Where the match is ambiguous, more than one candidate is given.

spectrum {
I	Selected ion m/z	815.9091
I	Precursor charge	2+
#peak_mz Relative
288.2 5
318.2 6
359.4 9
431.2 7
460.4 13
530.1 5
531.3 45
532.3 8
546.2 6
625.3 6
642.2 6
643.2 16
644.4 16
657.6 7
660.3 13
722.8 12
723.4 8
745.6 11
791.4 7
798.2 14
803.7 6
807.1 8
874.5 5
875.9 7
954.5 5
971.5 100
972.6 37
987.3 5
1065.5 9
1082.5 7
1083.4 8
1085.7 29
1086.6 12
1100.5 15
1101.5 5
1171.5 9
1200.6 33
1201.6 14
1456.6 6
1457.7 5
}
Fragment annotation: 288.2 (y2); 318.2 (b3); 359.4 (y3); 431.2 (b4); 460.4 (y4); 531.3 (y5); 532.3 (y5 isotope); 546.2 (b5); 642.2 (b6-H2O); 643.2 (b6-NH3); 657.6 (y12 2+); 660.3 (b6); 722.8 (y13 2+); 745.6 (y7); 807.1 (precursor-H2O 2+); 874.5 (y8); 954.5 (y9-NH3); 971.5 (y9); 972.6 (y9 isotope); 987.3 (b9); 1082.5 (b10-H2O); 1083.4 (b10-NH3); 1085.7 (y10); 1086.6 (y10 isotope); 1100.5 (b10); 1101.5 (b10 isotope); 1171.5 (b11); 1200.6 (y11); 1201.6 (y11 isotope); 1456.6 (b14); 1457.7 (b14 isotope)
Sequence: GEMIDNPETIATAIR [99%]
Mods: none
Chemical formula: C68H115N19O25S
Cleavages seen: 13 of 14
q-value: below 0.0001

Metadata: Species in the dataset: Bathymodiolus thermophilus and Bathymodiolus azoricus. Sample details: material: gill tissue. Proteins were subjected to digestion with trypsin. Fragment tolerance: 0.5 m/z.